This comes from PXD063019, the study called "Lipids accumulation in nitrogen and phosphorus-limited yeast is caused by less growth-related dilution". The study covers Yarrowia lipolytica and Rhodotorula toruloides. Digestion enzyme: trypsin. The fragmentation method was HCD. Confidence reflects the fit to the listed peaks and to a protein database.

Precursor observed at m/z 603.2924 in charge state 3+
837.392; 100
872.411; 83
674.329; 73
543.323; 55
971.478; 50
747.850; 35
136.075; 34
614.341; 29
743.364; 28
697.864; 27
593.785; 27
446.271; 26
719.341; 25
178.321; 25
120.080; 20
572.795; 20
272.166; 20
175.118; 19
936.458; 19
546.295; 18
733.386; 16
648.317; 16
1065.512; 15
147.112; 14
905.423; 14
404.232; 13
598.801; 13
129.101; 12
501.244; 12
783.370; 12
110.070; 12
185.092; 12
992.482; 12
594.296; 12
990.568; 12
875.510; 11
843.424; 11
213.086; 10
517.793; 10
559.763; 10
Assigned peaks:
mz,ion
837.39,y6
872.41,b7
674.33,y5
971.48,b8
136.08,Y immonium
743.36,b6
446.27,y4
175.12,y1
936.46,y7
1065.51,y8
501.24,b4
Hits:
  TRENLEEVYC[Nethylmaleimide]TAVR | 0.99
Modifications: N-ethylmaleimide on C10
Elemental formula: C76H122N22O27S
Monoisotopic mass: 1806.8570 Da
Precursor mass error: -0.9 ppm
Backbone bonds with an ion: 7 of 13
Stretches of unproven order: T1-N4, L5-E6, T11-V13